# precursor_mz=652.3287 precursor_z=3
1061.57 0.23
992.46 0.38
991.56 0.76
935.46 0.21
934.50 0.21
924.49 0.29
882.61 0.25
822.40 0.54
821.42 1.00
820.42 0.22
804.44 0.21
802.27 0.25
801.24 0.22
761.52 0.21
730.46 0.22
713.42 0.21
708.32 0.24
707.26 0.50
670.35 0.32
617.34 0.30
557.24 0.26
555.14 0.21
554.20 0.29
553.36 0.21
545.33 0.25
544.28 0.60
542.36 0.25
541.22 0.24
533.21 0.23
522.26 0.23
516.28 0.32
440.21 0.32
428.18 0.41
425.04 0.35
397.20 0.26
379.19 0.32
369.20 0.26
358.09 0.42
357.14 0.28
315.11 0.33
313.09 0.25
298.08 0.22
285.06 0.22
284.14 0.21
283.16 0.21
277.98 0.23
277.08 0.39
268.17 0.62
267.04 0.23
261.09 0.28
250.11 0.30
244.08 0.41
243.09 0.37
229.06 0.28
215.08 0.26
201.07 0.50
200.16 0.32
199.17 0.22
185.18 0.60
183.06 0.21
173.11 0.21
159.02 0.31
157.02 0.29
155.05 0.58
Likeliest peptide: IAQDLEMYGINYFEIK(+8.01)
Confidence: 0.99
Mods: a heavy SILAC label on K16
Chemical formula: C84[13C]6H135N17[15N]2O27S
Calculated monoisotopic mass: 1953.9638 Da
Backbone bonds with an ion: 14 of 15
Protein: Ezrin (EZR, P15311)
Species: Homo sapiens
Identified fragments:
155.05	y1
157.02	a2 or b3²⁺
185.18	b2
199.17	y3²⁺
250.11	y2-H2O
268.17	y2
313.09	b3
397.20	y3
428.18	b4
541.22	b5
544.28	y4
545.33	y4 13C
670.35	b6
707.26	y5
708.32	y5 13C
801.24	b7
821.42	y6
822.40	y6 13C
934.50	y7
991.56	y8
992.46	y8 13C

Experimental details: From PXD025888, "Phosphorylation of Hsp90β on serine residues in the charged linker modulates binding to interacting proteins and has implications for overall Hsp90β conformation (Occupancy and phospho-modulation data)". Origin (species): Homo sapiens. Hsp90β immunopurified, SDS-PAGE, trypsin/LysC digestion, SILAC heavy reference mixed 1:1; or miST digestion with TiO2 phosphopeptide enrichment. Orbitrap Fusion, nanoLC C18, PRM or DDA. The data come from Orbitrap Fusion. The fragment scans are low resolution (about ±0.5 m/z).